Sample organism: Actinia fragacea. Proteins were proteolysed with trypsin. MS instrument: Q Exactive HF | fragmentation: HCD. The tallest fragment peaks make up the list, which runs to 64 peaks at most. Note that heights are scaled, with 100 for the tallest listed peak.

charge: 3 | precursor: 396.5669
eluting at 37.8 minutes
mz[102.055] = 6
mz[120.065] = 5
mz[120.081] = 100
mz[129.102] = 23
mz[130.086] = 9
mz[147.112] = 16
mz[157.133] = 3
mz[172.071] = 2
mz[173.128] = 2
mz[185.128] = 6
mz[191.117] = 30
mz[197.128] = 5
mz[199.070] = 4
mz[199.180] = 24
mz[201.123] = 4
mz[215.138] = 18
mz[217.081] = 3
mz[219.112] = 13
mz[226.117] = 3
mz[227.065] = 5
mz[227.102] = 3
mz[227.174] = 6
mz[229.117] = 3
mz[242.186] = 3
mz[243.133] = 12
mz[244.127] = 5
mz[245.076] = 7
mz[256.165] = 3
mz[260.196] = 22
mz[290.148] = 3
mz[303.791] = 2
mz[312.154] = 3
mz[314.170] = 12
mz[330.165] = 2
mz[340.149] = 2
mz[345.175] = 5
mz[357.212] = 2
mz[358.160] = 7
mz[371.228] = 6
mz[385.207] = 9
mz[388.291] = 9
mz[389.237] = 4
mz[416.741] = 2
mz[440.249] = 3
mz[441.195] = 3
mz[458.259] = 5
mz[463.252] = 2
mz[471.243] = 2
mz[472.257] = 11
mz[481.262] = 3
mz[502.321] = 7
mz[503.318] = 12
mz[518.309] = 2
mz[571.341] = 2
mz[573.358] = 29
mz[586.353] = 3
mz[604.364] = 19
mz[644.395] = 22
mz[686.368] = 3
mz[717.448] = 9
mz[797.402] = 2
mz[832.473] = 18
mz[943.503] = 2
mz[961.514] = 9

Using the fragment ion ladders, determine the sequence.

The neutral mass calculated from the precursor m/z 396.5669 and charge 3+ is 1186.679 Da.

y-ion ladder, read starting at the C-terminus, from H2O plus a proton (19.018):
y1 147.112: +128.094 = K
y2 260.196: +113.084 = L/I
y3 388.291: +128.095 = K
y4 503.318: +115.027 = D
y5 604.364: +101.046 = T
y6 717.448: +113.084 = L/I
y7 832.473: +115.025 = D
y8 961.514: +129.041 = E
Whole peptide (MH+) minus the last y ion: 226.17 = maybe L/I + L/I

b ions in order from the N-terminus, measured from a proton (1.007):
b2 227.174: +226.167 = maybe L/I + L/I
b4 471.243: +244.069 = a mass that would fit D + E, or M(+15.99) + P

The steps fix (226.167 Da)EDLTDKLK, where a mass stands for residues that they leave open. L = Leu or Ile.

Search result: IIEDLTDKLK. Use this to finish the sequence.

II weighs 226.168, for the gap of 226.167.
Whole peptide: calculated 1186.681 Da, measured 1186.679.

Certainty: confident, 99%
Fragment assignments:
147.112	y_1
260.196	y_2
388.291	y_3
503.318	y_4
604.364	y_5
717.448	y_6
832.473	y_7
416.741	y_7(2+)
961.514	y_8
481.262	y_8(2+)
227.174	b_2
471.243	b_4
129.102	y_1-18
130.086	y_1-17
242.186	y_2-18
586.353	y_5-18
943.503	y_8-18
472.257	y_8-18(2+)
199.180	a_2
312.154	DLT-18 internal
330.165	DLT internal
340.149	IED-18 internal
345.175	TDK internal
357.212	DKL internal
358.160	IED internal
458.259	LTDK internal
102.055	E immonium